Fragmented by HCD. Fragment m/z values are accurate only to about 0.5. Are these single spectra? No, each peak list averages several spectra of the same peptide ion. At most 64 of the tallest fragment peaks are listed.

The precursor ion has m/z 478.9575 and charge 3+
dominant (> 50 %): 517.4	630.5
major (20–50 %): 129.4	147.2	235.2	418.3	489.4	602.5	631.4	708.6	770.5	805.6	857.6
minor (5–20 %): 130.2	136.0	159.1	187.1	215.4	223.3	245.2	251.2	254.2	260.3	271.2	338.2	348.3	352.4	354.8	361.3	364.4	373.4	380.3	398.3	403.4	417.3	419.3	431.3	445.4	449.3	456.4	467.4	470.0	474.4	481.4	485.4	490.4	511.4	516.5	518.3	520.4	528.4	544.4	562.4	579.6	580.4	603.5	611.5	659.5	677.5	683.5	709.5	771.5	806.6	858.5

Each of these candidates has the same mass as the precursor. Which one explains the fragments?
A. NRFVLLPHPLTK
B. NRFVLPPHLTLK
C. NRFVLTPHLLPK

Choice B (NRFVLPPHLTLK).

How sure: near certain, 99%
Assigned peaks:
- b5, 630.5
- b4, 517.4
- y6, 708.6
- a5, 602.5
- y7, 805.6
- a4, 489.4
- b3, 418.3
- y1, 147.2
- b5 iso1, 631.4
- y7^2, 403.4
- b6^2, 364.4
- y5, 611.5
- b4 iso1, 518.3
- b2, 271.2
- y2, 260.3
- b8^2, 481.4
- b10-H2O^2, 579.6
- y4, 474.4
- y3, 361.3
- y6^2, 354.8
- b2-NH3, 254.2
- y4-H2O, 456.4
- b3 iso1, 419.3